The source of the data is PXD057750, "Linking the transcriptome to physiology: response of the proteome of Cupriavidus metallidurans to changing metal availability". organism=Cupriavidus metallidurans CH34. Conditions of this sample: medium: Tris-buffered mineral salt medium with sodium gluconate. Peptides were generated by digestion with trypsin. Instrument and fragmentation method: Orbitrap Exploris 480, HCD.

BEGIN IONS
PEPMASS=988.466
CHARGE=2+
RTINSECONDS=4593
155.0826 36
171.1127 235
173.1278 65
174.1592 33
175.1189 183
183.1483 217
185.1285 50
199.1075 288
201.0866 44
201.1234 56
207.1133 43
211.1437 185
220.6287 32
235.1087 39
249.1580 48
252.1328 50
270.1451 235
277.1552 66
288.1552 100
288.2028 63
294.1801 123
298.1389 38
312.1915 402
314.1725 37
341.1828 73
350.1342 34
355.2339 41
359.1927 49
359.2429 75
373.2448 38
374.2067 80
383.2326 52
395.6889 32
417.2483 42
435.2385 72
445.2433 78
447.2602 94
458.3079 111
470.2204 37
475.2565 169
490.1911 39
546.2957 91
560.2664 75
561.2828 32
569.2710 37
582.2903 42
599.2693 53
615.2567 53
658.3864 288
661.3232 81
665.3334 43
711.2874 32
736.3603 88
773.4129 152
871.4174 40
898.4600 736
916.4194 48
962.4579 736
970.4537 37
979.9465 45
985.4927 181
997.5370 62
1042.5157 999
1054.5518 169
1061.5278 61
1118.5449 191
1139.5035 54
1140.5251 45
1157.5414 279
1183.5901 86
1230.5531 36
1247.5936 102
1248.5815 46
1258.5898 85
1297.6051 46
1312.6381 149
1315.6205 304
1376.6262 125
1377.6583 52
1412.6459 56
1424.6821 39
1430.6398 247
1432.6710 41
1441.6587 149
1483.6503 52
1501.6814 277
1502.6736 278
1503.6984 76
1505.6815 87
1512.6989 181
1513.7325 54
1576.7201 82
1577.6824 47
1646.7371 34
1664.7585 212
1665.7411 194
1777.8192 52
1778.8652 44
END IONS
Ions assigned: 1042.5157 (y10), 312.1915 (b3), 1315.6205 (y13), 658.3864 (y6), 199.1075 (b2), 1157.5414 (y11), 1502.6736 (y15 iso1), 1501.6814 (y15), 1430.6398 (y14), 171.1127 (a2), 183.1483 (int(PI-CO)), 211.1437 (int(PI)), 175.1189 (y1), 985.4927 (y9), 475.2565 (b4), 773.4129 (y7), 294.1801 (b3-H2O), 458.3079 (y4), 447.2602 (a4), 546.2957 (b5), 1258.5898 (y12), 661.3232 (b6), 374.2067 (int(PIY)), 445.2433 (int(PIYA)), 359.2429 (y3), 277.1552 (int(IY)), 288.2028 (y2), 1483.6503 (y15-H2O), 1777.8192 (y17), 185.1285 (int(AL)), 249.1580 (int(IY-CO)), 1297.6051 (y13-H2O), 1140.5251 (y11-NH3), 979.9465 (prec-NH3++), 201.0866 (int(AE)), 207.1133 (int(YA-CO)), 871.4174 (y8-NH3), 235.1087 (int(YA)), 155.0826 (int(GP)), 350.1342 (int(YAD)), 1646.7371 (y16-H2O)
Interpretation: TPIYADGTN[Deamidated]GPDDAEVALR
Certainty: secure
Formula: C84H130N22O33
Intensity explained: 53%
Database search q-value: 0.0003
Species: Cupriavidus metallidurans
Precursor neutral mass: 1974.917 Da